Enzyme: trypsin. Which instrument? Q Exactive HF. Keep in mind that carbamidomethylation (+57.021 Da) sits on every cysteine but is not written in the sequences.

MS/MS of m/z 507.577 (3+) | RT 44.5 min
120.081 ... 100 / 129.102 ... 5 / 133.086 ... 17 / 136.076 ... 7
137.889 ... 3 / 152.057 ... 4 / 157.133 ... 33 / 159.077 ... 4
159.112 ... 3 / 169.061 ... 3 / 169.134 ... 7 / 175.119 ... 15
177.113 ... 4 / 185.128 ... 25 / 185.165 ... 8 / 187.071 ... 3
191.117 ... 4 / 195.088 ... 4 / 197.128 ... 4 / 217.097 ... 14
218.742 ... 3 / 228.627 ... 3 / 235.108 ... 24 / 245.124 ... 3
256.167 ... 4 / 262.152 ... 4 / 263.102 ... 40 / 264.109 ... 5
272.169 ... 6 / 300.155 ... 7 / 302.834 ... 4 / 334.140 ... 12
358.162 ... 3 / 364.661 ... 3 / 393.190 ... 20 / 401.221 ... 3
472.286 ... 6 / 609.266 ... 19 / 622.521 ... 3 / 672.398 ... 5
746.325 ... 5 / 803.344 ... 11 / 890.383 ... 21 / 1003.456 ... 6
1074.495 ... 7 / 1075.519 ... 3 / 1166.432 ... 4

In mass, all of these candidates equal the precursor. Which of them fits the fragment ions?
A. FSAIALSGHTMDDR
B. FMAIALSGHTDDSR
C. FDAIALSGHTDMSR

C, namely FDAIALSGHTDMSR. Matched b and y ions stand at 2 for A, 2 for B and 11 for C.

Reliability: 99%
Peak assignments: 120.08 (immonium F), 157.13 (internal AI-CO), 159.08 (internal DA-CO), 175.12 (y1), 185.13 (internal AI), 187.07 (internal DA), 195.09 (internal GH), 235.11 (a2), 245.12 (y2-NH3), 256.17 (internal AIA), 262.15 (y2), 263.10 (b2), 300.16 (internal DAI), 334.14 (b3), 364.66 (y6-H2O^2+), 393.19 (y3), 609.27 (y5), 746.33 (y6), 803.34 (y7), 890.38 (y8), 1003.46 (y9), 1074.50 (y10)